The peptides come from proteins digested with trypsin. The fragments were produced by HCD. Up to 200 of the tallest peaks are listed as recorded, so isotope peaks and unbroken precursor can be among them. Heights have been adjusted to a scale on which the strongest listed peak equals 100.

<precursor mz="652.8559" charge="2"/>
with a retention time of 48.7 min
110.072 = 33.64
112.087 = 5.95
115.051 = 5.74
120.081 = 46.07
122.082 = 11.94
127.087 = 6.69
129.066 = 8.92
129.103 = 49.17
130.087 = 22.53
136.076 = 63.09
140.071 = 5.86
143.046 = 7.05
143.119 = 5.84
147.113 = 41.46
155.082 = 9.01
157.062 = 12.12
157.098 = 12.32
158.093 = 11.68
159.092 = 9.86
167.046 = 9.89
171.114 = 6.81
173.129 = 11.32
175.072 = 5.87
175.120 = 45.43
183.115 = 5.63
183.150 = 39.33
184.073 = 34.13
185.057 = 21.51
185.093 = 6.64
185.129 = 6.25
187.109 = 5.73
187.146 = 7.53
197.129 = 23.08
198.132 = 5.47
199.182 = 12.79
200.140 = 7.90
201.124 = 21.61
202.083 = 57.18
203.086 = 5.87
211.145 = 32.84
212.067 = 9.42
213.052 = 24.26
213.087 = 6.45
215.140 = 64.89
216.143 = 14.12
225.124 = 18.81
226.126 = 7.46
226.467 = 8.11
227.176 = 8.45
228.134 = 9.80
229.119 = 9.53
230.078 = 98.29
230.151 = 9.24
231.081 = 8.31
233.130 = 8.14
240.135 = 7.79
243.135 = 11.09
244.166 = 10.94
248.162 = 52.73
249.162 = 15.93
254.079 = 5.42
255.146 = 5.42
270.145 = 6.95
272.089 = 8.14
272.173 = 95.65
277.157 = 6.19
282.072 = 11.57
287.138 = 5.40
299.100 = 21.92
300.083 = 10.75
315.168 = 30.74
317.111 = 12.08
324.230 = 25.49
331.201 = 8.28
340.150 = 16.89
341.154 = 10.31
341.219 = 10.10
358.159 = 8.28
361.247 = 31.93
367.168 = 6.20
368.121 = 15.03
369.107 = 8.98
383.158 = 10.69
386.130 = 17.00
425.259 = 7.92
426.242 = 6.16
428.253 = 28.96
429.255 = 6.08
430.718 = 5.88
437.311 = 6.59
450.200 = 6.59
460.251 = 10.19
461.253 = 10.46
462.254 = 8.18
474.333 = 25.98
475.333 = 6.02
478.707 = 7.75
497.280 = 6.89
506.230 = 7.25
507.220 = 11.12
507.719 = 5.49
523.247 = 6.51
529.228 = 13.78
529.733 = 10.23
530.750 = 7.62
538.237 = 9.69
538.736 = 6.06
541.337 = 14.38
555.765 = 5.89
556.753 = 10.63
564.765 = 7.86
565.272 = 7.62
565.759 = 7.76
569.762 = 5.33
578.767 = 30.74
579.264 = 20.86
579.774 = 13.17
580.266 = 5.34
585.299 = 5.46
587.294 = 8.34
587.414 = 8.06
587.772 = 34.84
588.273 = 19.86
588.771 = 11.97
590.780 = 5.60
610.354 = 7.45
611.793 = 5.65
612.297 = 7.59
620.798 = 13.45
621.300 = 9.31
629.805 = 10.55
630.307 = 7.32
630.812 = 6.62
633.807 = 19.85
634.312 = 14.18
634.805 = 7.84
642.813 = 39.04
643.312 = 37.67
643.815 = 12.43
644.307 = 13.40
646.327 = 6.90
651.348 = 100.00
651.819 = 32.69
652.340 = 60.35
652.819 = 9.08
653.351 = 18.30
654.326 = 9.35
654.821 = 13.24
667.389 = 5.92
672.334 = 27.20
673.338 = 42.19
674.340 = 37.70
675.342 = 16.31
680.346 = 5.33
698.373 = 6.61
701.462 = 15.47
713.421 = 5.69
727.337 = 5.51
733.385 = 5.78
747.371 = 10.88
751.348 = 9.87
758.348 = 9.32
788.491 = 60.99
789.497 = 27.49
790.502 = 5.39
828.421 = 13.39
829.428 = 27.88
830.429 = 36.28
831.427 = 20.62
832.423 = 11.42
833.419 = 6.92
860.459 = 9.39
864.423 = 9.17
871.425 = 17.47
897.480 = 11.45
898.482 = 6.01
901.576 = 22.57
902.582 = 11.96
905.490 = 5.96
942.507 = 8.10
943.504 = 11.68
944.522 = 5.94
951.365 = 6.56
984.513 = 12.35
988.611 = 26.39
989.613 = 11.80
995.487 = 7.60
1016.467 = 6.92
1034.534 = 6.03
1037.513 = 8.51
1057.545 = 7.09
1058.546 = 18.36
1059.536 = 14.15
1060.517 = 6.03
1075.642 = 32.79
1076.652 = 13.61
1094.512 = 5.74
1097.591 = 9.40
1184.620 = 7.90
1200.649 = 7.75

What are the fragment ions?
y1+ +K = 147.113 | y2+ +T = 248.162 | y3+ +I = 361.247 | y4+ +L = 474.333 | y5+ +L = 587.414 | y6+ +N = 701.462 | y7+ +S = 788.491 | y8+ +L = 901.576 | y9+ +S = 988.611 | y10+ +S = 1075.642 | b2+ +ND = 230.078 | b3+ +S = 317.111 | y1-H2O+ = 129.103 | y1-NH3+ = 130.087 | y2-H2O+ = 230.151 | b2-H2O+ = 212.067 | b2-NH3+ = 213.052 | b3-H2O+ = 299.100 | b3-NH3+ = 300.083 | b4-H2O+ = 386.130 | a2+ = 202.083 | internal-LSN = 315.168 | internal-NLL = 341.219 | internal-LSNL = 428.253 | a2+ isotope = 203.086 | b2+ isotope = 231.081 | internal-LSNL isotope = 429.255 | y4+ isotope = 475.333 | y7+ isotope = 789.497 | y7+ 2nd isotope = 790.502 | y8+ isotope = 902.582 | y9+ isotope = 989.613 | y10+ isotope = 1076.652

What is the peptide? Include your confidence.
NDSSLSNLLITK (confidence 99%)

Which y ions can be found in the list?
y1, y2, y3, y4, y5, y6, y7, y8, y9 and y10.